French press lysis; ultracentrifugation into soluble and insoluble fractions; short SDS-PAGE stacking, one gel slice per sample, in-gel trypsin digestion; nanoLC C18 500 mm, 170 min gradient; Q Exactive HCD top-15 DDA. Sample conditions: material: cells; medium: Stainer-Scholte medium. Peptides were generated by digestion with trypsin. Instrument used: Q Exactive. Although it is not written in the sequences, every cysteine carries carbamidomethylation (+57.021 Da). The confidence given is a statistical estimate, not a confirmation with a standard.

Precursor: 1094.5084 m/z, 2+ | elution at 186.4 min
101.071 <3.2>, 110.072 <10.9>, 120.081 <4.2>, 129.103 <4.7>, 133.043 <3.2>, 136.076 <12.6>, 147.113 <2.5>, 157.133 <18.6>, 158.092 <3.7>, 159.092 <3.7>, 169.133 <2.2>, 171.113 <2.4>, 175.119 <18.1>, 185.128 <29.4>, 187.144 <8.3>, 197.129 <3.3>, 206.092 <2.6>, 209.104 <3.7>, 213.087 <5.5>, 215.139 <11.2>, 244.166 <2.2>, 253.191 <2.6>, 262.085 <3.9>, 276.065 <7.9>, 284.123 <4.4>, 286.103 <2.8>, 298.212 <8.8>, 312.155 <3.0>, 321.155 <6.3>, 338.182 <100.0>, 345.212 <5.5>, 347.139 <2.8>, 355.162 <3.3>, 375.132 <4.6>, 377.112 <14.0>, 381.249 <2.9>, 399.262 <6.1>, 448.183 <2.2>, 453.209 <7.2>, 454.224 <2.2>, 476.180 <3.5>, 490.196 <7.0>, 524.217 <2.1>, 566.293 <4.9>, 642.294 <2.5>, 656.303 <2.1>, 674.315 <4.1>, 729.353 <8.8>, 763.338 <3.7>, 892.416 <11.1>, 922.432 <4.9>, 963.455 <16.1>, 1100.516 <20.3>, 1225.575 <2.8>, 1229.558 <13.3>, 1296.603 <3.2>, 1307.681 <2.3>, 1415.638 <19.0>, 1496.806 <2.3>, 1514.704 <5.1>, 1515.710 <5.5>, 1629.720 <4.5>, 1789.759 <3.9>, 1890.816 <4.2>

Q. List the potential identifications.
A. ALLTCDVWEHAYYIDYR (near certain, 99%)

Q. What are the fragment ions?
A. 110.072 -> immonium H; 133.043 -> immonium C(cam); 136.076 -> immonium Y; 157.133 -> a2; 158.092 -> y1-NH3; 159.092 -> immonium W; 175.119 -> y1; 185.128 -> b2; 187.144 -> internal LT-CO; 197.129 -> internal LT-H2O; 209.104 -> internal HA; 215.139 -> internal LT; 262.085 -> internal TC; 276.065 -> internal CD; 298.212 -> b3; 321.155 -> y2-NH3; 338.182 -> y2; 375.132 -> internal CDV; 377.112 -> internal TCD; 381.249 -> b4-H2O; 399.262 -> b4; 453.209 -> y3; 476.180 -> internal TCDV; 490.196 -> internal LTCD; 566.293 -> y4; 656.303 -> b6-H2O; 674.315 -> b6; 729.353 -> y5; 892.416 -> y6; 963.455 -> y7; 1100.516 -> y8; 1225.575 -> b10; 1229.558 -> y9; 1296.603 -> b11; 1415.638 -> y10; 1514.704 -> y11; 1515.710 -> y11 M+1; 1629.720 -> y12; 1789.759 -> y13; 1890.816 -> y14